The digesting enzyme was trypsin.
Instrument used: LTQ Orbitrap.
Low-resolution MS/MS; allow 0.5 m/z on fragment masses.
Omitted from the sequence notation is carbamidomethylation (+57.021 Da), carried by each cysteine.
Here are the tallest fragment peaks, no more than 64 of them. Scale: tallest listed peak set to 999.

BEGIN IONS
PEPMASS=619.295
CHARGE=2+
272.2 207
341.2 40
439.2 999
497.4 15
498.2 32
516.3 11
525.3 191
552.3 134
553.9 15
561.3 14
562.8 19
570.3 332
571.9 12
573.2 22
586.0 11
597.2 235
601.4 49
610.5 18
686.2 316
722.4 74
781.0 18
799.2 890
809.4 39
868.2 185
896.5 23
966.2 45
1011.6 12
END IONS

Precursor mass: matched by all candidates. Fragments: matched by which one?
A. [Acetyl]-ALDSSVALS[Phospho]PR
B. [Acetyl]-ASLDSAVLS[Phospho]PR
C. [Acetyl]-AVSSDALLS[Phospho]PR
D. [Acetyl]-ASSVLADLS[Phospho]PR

A; [Acetyl]-ALDSSVALS[Phospho]PR.

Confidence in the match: 99%
Annotated peaks:
- 272.2: y2 +PR
- 439.2: y3 +S[Phospho]
- 552.3: y4 +L
- 722.4: y6 +VA
- 809.4: y7 +S
- 896.5: y8 +S
- 516.3: b5
- 686.2: b7 +VA
- 341.2: y3-H3PO4
- 525.3: y5-H3PO4
- 498.2: b5-H2O
- 597.2: b6-H2O
- 570.3: parent-H3PO4++